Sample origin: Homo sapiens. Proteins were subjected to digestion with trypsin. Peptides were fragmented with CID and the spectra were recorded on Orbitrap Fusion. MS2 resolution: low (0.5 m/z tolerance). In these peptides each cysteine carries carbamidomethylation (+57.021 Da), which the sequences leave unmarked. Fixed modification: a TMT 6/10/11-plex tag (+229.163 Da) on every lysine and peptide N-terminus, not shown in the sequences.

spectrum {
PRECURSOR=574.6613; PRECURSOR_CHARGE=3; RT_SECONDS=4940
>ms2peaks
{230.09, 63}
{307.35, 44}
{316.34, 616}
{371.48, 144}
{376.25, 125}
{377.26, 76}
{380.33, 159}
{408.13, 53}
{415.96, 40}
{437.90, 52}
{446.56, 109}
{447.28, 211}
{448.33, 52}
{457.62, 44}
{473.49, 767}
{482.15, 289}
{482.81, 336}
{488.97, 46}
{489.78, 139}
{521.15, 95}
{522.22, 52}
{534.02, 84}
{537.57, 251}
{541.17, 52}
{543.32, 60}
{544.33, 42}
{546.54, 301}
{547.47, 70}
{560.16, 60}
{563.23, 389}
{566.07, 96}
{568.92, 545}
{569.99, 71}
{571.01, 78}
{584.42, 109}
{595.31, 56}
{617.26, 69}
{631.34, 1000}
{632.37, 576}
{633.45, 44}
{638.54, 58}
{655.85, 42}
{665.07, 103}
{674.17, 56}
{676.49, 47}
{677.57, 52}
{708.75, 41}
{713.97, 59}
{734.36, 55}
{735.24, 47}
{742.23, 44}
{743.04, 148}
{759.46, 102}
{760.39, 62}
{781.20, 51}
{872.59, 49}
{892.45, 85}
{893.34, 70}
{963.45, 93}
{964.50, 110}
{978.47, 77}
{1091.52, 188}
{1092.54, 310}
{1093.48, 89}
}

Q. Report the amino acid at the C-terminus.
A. K, that is, lysine.

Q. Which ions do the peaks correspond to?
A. y1 +K (376.25); y2 +A (447.28); y4 +PS (631.34); y4(2+) (316.34); y5 +Q (759.46); y5(2+) (380.33); y6(2+) +A (415.96); b4 (734.36); b6 +GT (892.45); b6(2+) (446.56); b7 +A (963.45); b7(2+) (482.15); b8 +Q (1091.52); b8(2+) (546.54); b7-H2O(2+) (473.49); b11-H2O(2+) (665.07); a3 (543.32); precursor-H2O(3+) (568.92); y2+i (448.33); y5+i (760.39)

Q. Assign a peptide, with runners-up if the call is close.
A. {"MPIYGTAQPSAK": "confident"}

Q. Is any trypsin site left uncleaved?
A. No missed cleavages.

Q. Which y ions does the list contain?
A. y1, y2, y4, y5 and y6.

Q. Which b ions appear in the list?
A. b4, b6, b7 and b8.

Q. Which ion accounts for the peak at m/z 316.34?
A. m/z 316.34 is y4(2+): the last 4 residues (PSAK), charge 2+.